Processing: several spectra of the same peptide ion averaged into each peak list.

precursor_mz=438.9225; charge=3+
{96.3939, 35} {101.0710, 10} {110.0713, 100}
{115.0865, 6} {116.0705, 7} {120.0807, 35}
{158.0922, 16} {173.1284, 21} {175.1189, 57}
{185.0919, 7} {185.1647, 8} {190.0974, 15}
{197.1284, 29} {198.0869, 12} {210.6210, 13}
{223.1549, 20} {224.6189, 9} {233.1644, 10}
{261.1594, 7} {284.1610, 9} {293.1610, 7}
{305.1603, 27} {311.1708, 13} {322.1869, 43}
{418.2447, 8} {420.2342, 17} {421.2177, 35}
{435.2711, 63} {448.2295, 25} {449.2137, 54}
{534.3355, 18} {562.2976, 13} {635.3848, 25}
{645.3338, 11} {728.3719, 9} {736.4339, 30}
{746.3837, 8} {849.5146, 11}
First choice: QSLHITTVIFR 99%
Modified residues: none
Chemical formula: C60H99N17O16
Monoisotopic mass: 1313.7456 Da
Backbone bonds with an ion: 7 of 10
Residues whose order the peaks leave open: Q1-H4
Peak annotations:
y1: 175.1189
y2: 322.1869
y3: 435.2711
y4: 534.3355
y5: 635.3848
y6: 736.4339
y7: 849.5146
y1-NH3: 158.0922
y2-NH3: 305.1603
y3-NH3: 418.2447
b2-H2O: 198.0869
b3-H2O: 311.1708
b4-H2O: 448.2295
b4-NH3: 449.2137
b4-H2O²⁺: 224.6189
b5-NH3: 562.2976
a1: 101.0710
internal IF-CO: 233.1644
internal IF: 261.1594
imm. H: 110.0713
imm. F: 120.0807

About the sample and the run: Sample from Escherichia coli. Fragmentation by HCD.